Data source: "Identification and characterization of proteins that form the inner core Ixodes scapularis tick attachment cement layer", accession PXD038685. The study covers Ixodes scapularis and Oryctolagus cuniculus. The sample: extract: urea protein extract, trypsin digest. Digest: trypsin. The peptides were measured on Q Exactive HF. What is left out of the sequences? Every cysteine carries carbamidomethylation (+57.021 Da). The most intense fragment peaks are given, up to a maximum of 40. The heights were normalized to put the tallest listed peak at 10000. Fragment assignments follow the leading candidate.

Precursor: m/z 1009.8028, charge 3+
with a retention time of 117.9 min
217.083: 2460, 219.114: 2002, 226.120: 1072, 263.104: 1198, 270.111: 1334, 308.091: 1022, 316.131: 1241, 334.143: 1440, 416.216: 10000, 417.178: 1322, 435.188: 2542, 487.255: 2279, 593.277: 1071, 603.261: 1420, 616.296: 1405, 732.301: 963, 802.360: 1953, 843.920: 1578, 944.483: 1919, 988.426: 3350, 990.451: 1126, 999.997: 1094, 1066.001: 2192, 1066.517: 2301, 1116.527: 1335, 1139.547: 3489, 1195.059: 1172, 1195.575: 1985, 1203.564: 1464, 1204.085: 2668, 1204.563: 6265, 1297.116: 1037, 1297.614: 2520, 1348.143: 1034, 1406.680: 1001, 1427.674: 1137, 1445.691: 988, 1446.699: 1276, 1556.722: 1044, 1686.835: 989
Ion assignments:
internal DT: 217.08
b2: 219.11
internal APG: 226.12
internal FD: 263.10
internal PGD: 270.11
b3-H2O: 316.13
b3: 334.14
y4: 416.22
b4-H2O: 417.18
b4: 435.19
y5: 487.26
y12-H2O++: 593.28
b5-H2O: 603.26
y6: 616.30
b6-H2O: 732.30
y8: 802.36
y16++: 843.92
y10: 988.43
y19-NH3++: 1000.00
y20++: 1066.00
y11: 1116.53
y21++: 1139.55
y22-H2O++: 1195.06
y22-NH3++: 1195.58
y12: 1203.56
y22++: 1204.09
y23++: 1297.12
b23-H2O++: 1297.61
y14-H2O: 1427.67
y14: 1445.69
y14 isotope: 1446.70
y15-NH3: 1556.72
y16: 1686.84
Rank 1: AFDTWEFDESILQELSKGEGEEAPGDK [99%]
Modified residues: none
Elemental formula: C133H195N31O50
Backbone bonds with an ion: 15 of 26
Precursor neutral mass: 3026.387 Da
Peptide ends: one end was not made by the enzyme
Residues the ladder does not order: A1-F2, D8-I11, L12-Q13, E14-L15, G18-E19, G20-E21, P24-K27